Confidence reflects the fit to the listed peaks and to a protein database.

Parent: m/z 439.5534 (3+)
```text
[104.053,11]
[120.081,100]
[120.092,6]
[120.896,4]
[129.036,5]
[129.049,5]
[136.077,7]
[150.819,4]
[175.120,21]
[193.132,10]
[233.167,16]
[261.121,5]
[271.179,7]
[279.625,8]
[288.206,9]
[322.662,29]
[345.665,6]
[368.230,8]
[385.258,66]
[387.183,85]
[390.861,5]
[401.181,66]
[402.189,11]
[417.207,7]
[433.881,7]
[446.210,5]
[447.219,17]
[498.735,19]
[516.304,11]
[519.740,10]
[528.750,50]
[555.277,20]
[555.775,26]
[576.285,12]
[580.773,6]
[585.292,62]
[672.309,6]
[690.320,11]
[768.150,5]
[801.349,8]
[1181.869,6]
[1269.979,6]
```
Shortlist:
1. FLYPLEMPLR with a calcium ion in place of two protons (+37.947 Da); the site is not settled (0.90)
Measured neutral mass: 1315.638 Da
Peak labels: 175.120 -> y(1) | 288.206 -> y(2) | 385.258 -> y(3) | 193.132 -> y(3)(2+) | 516.304 -> y(4) | 447.219 -> y(7)(2+) | 528.750 -> y(8)(2+) | 585.292 -> y(9)(2+) | 801.349 -> b(6) | 271.179 -> y(2)-17 | 368.230 -> y(3)-17 | 519.740 -> y(8)-18(2+) | 576.285 -> y(9)-18(2+) | 233.167 -> a(2) | 433.881 -> precursor-17(3+) | 104.053 -> imm. M | 120.081 -> imm. F | 136.077 -> imm. Y

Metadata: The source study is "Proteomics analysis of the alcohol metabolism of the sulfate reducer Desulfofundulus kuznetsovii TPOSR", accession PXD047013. Species: Desulfofundulus sp. TPOSR. Recorded for this sample: strain: TPOSR (DSM 110707); genome: GCF_011393055.1; material: cells; treatment: lactate (20 mM) as electron donor; time: mid-exponential phase. enzyme=trypsin. The spectra come from Orbitrap Exploris 480, and fragmentation was by HCD.